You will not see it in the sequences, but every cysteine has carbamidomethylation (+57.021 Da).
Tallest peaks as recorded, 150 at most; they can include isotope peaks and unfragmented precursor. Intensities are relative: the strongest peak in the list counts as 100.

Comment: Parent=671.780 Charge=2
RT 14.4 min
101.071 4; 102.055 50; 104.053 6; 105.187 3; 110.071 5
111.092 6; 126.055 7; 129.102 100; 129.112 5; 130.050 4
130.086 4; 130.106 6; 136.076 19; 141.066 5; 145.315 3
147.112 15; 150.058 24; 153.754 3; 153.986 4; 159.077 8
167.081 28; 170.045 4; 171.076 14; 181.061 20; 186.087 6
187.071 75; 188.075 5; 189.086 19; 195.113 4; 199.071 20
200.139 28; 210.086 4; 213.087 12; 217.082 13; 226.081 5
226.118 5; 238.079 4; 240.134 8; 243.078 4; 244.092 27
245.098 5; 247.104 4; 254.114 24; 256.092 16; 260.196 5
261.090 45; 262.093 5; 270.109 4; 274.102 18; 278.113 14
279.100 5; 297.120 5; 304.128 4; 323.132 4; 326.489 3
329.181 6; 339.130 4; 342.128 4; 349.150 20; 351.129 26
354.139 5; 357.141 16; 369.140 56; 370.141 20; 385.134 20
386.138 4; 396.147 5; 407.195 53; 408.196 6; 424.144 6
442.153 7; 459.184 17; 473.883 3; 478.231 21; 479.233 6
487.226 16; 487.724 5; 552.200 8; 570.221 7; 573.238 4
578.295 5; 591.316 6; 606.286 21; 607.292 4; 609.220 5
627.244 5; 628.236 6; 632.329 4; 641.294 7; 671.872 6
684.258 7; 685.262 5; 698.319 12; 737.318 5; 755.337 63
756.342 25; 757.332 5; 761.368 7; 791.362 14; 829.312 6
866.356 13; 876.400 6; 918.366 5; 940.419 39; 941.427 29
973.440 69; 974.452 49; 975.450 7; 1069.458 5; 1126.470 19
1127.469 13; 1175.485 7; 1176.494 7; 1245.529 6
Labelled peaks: 150.06 y1 +M, 279.10 y2 +E, 407.20 y3 +K, 478.23 y4 +A, 641.29 y5 +Y, 698.32 y6 +G, 755.34 y7 +G, 940.42 y9 +GQ, 1069.46 y10 +E, 1126.47 y11 +G, 217.08 b2 +ES, 274.10 b3 +G, 261.09 y2-H2O, 199.07 b2-H2O, 256.09 b3-H2O, 385.13 b4-H2O, 442.15 b5-H2O, 684.26 b8-H2O, 918.37 b10-H2O, 1175.49 b12-H2O, 102.06 a1, 189.09 a2, 226.08 int(GEG-H2O), 244.09 int(GEG), 278.11 int(GGY), 329.18 int(AKE), 349.15 int(GGYA), 101.07 Q immonium, 104.05 M immonium, 136.08 Y immonium, 245.10 int(GEG) M+1, 262.09 y2-H2O M+1, 386.14 b4-H2O M+1, 408.20 y3 M+1, 479.23 y4 M+1, 685.26 b8-H2O M+1, 756.34 y7 M+1, 941.43 y9 M+1, 1127.47 y11 M+1, 1176.49 b12-H2O M+1
Peptide candidates:
  ESGEGQGGYAKEM (confident, 99%)
Monoisotopic mass: 1341.5507 Da
Source protein: NAD(P) transhydrogenase, mitochondrial (NNT, Q13423)
Taxon: Homo sapiens

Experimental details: organism=Homo sapiens. Experimental condition: method: Q Exactive, LC-MS/MS. Fragmentation was done with HCD.